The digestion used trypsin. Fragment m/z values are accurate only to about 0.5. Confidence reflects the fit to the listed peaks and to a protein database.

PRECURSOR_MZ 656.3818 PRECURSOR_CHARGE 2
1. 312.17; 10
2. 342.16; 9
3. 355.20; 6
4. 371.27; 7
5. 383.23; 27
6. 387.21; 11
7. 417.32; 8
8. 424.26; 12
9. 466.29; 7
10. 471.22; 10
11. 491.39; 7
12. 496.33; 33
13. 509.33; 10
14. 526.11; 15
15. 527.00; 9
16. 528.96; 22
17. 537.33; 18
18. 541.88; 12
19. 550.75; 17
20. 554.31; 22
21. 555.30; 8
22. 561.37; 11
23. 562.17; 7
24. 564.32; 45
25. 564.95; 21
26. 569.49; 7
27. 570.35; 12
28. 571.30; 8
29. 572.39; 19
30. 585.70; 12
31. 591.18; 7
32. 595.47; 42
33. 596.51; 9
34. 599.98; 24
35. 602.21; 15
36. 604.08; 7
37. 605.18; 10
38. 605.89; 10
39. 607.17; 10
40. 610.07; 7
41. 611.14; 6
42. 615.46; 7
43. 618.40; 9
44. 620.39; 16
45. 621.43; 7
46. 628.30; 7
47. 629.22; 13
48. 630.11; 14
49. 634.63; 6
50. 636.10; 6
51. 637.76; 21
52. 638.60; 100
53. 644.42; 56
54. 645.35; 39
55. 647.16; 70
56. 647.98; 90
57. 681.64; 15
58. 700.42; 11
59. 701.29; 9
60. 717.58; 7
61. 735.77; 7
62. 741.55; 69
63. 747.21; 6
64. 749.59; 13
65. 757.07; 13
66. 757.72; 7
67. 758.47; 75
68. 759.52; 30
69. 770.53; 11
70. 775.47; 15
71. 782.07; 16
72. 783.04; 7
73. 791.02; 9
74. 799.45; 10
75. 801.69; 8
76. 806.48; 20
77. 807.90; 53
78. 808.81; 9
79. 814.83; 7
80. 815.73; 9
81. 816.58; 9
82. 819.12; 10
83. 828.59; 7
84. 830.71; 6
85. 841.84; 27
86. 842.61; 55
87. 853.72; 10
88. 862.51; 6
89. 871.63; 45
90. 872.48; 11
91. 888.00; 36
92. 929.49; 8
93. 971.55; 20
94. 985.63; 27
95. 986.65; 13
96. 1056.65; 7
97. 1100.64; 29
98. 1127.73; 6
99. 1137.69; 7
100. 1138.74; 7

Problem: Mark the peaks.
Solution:
312.17,y2
383.23,y3
496.33,y4
595.47,y5
758.47,y6
871.63,y7
985.63,y8
1056.65,y9
528.96,y9²⁺
1127.73,y10
564.32,y10²⁺
599.98,y11²⁺
554.31,b6
717.58,b7
816.58,b8
929.49,b9
1137.69,b11
424.26,b5-NH3
537.33,b6-NH3
700.42,b7-NH3
799.45,b8-NH3
647.16,precursor-H2O²⁺
555.30,b6 13C
596.51,y5 13C
759.52,y6 13C
872.48,y7 13C
986.65,y8 13C

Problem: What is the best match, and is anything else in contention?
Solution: LAAANLYVLAHR [99%]